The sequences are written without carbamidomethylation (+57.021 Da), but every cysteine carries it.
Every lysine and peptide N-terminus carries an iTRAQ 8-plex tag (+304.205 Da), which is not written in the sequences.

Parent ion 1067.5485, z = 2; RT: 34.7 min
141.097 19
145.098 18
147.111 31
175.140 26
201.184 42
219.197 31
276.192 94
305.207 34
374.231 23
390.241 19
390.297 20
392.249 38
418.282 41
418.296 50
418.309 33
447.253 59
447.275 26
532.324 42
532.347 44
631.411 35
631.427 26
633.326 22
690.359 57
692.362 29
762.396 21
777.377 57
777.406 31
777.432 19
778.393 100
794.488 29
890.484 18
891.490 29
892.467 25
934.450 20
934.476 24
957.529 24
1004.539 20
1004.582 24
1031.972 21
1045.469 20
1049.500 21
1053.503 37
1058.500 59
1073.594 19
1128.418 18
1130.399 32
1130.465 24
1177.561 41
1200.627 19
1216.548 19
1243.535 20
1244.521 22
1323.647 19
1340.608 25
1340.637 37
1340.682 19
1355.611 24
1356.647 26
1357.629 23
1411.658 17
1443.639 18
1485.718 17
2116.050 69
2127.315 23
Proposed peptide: INVYYNEATGGNYVPR
Match probability: 90%
Also possible: none
PTMs: only the fixed ones
Chemical formula: C89[13C]7H144N25[15N]O29
Monoisotopic mass: 2133.0798 Da
Bond coverage: 7 of 15
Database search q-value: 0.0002
Protein: Tubulin beta 4A class IVa (TUBB4A, A0ABI8ASP1)
Species: Felis catus
Neutral mass: 2133.082 Da
Order taken from the database: N6-E7, A8-T9, G10-R16
Fragment ions:
| m/z | ion |
|---|---|
| 390.30 | a1 |
| 418.30 | b1 |
| 532.35 | b2 |
| 631.41 | b3 |
| 762.40 | y7 |
| 777.43 | b4-NH3 |
| 934.48 | y9 |
| 957.53 | b5 |
| 1177.56 | y11 |
| 1200.63 | b7 |
| 1340.64 | y12 |

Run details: Material from Felis catus was analysed. Recorded for this sample: time: 7 days post-infection. Peptides were produced with trypsin as the protease. Spectra from TripleTOF 5600.